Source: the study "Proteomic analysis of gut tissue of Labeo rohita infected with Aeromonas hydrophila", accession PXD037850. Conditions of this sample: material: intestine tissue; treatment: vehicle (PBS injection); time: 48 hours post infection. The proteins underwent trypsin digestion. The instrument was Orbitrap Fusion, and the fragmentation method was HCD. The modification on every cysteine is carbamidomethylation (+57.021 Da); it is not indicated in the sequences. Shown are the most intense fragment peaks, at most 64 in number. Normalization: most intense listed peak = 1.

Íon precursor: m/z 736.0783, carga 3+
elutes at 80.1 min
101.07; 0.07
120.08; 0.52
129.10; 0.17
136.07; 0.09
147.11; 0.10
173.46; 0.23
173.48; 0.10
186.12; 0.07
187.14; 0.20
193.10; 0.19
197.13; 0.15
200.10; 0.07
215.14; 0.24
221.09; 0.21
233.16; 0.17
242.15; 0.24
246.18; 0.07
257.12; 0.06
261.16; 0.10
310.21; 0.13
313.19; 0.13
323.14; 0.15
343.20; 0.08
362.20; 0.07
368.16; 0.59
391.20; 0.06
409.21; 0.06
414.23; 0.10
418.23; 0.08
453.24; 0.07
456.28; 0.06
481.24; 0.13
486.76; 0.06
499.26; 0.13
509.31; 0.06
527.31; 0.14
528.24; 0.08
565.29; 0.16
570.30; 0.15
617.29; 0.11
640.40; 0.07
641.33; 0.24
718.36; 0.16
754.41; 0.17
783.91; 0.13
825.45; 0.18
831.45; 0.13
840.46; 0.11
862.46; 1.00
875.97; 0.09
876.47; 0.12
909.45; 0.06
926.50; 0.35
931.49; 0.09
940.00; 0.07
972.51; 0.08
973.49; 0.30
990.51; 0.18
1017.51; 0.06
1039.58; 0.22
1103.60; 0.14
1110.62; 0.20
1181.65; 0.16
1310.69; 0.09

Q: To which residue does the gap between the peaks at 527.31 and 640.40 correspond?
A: Gap: 113.09 | Match: leucine or isoleucine (L/I) | Residue mass: 113.08

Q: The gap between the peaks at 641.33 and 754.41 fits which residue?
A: gap=113.08; residue=leucine or isoleucine (L/I); residue mass=113.08

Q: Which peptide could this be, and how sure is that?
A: ITLQAIGAQEAALTAIAAHTNK, 99%

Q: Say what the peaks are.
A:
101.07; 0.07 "Imm-Q"
120.08; 0.52 "?"
129.10; 0.17 "y1-H2O"
136.07; 0.09 "?"
147.11; 0.10 "y1"
173.46; 0.23 "?"
173.48; 0.10 "?"
186.12; 0.07 "?"
187.14; 0.20 "a2"
193.10; 0.19 "?"
197.13; 0.15 "b2-H2O"
200.10; 0.07 "?"
215.14; 0.24 "b2"
221.09; 0.21 "?"
233.16; 0.17 "?"
242.15; 0.24 "int. AIG"
246.18; 0.07 "?"
257.12; 0.06 "int. GAQ"
261.16; 0.10 "y2"
310.21; 0.13 "b3-H2O"
313.19; 0.13 "int. LQA"
323.14; 0.15 "?"
343.20; 0.08 "int. TLQ"
362.20; 0.07 "y3"
368.16; 0.59 "?"
391.20; 0.06 "?"
409.21; 0.06 "?"
414.23; 0.10 "int. TLQA"
418.23; 0.08 "?"
453.24; 0.07 "?"
456.28; 0.06 "b4"
481.24; 0.13 "y4-H2O"
486.76; 0.06 "?"
499.26; 0.13 "y4"
509.31; 0.06 "b5-H2O"
527.31; 0.14 "b5"
528.24; 0.08 "?"
565.29; 0.16 "?"
570.30; 0.15 "y5"
617.29; 0.11 "?"
640.40; 0.07 "b6"
641.33; 0.24 "y6"
718.36; 0.16 "?"
754.41; 0.17 "y7"
783.91; 0.13 "y16++"
825.45; 0.18 "y8"
831.45; 0.13 "y17-H2O++"
840.46; 0.11 "y17++"
862.46; 1.00 "?"
875.97; 0.09 "y18++"
876.47; 0.12 "y18++ isotope"
909.45; 0.06 "?"
926.50; 0.35 "y9"
931.49; 0.09 "y19-NH3++"
940.00; 0.07 "y19++"
972.51; 0.08 "?"
973.49; 0.30 "?"
990.51; 0.18 "?"
1017.51; 0.06 "?"
1039.58; 0.22 "y10"
1103.60; 0.14 "parent++"
1110.62; 0.20 "y11"
1181.65; 0.16 "y12"
1310.69; 0.09 "y13"

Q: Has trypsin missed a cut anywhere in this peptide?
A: Count: 0.

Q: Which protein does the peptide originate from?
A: MICOS complex subunit MIC60 (ROHU_022571, A0A498MV71), residues 725 to 746.